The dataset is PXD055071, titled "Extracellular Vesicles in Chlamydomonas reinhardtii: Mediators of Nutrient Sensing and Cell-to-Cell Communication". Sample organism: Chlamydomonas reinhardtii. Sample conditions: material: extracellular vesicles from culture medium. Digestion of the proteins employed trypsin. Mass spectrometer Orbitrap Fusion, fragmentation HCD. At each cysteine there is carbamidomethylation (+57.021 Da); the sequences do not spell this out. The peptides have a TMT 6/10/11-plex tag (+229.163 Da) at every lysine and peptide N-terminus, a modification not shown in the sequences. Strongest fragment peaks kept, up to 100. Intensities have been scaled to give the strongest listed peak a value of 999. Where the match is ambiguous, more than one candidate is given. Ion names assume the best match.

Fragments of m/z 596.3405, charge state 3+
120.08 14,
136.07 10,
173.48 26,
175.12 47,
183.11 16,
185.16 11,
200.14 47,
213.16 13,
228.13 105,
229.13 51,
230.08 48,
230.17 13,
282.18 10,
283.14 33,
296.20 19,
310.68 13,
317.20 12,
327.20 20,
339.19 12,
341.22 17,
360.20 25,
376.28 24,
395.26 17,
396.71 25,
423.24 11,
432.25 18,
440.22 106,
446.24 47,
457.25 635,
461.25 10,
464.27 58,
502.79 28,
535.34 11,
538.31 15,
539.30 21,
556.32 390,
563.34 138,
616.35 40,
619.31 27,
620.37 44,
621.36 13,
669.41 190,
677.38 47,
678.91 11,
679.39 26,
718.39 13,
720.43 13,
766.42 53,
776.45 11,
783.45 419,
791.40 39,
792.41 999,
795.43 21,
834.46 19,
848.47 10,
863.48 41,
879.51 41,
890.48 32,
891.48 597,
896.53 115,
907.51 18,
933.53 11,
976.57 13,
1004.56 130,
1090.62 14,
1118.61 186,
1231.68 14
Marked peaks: {"175.12": "y1 +R", "360.20": "y3 +GQ", "457.25": "y4 +P", "229.13": "y4++", "556.32": "y5 +V", "669.41": "y6 +I", "783.45": "y7 +N", "896.53": "y8 +L", "317.20": "b1 +S", "464.27": "b2 +F", "563.34": "b3 +V", "620.37": "b4 +G", "677.38": "b5 +G", "792.41": "b6 +D", "891.48": "b7 +V", "1004.56": "b8 +L", "1118.61": "b9 +N", "1231.68": "b10 +I", "440.22": "y4-NH3", "539.30": "y5-NH3", "766.42": "y7-NH3", "879.51": "y8-NH3", "535.34": "a3", "863.48": "a7", "976.57": "a8", "1090.62": "a9", "185.16": "internal VL-CO", "200.14": "internal LN-CO", "213.16": "internal VL", "228.13": "internal LN", "230.08": "internal GGD", "283.14": "internal PGQ", "327.20": "internal VLN", "341.22": "internal LNI", "120.08": "Imm-F", "230.17": "intact tag"}
Call: SFVGGDVLNIVPGQR (99%)
PTMs: only the fixed ones
Theoretical neutral mass: 1785.9940 Da
Precursor mass error: +3.2 ppm
Bonds covered: 13 of 14
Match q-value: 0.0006
Observed mass: 1786.000 Da
Peptide ends: one end was not made by the enzyme
Order not fixed by the main ion series: G13-Q14